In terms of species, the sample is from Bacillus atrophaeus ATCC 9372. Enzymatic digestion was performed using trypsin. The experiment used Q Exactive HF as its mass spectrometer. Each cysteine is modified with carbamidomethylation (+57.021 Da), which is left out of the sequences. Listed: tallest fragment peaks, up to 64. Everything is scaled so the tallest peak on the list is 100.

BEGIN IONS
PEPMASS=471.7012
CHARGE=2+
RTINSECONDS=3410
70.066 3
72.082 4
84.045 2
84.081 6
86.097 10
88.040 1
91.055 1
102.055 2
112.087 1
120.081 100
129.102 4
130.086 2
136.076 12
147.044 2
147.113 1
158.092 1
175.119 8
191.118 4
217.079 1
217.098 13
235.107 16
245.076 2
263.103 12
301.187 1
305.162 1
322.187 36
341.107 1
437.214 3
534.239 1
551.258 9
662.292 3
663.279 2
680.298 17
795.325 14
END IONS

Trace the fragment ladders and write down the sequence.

With m/z 471.7012 and charge 2+, the precursor has a neutral mass of 941.388 Da.

Here is the y series, read from the C-terminus and starting from water plus a proton (19.018):
y1 175.119: +156.101 = R
y2 322.187: +147.068 = F
y3 437.214: +115.027 = D
y4 551.258: +114.044 = N
y5 680.298: +129.040 = E
y6 795.325: +115.027 = D
Gap between the last y ion and the whole peptide (MH+): 147.07 = F

It matches FDENDFR, which is 941.388 Da by calculation.

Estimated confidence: 0.99
Ions assigned:
- imm(E-H2O), 84.045
- imm(D), 88.040
- imm(E), 102.055
- imm(R-NH3), 112.087
- imm(F), 120.081
- y1-NH3, 158.092
- y1, 175.119
- a2, 235.107
- internal-DE, 245.076
- b2, 263.103
- y2-NH3, 305.162
- y2, 322.187
- y3, 437.214
- y4, 551.258
- y5-H2O, 662.292
- y5-NH3, 663.279
- y5, 680.298
- y6, 795.325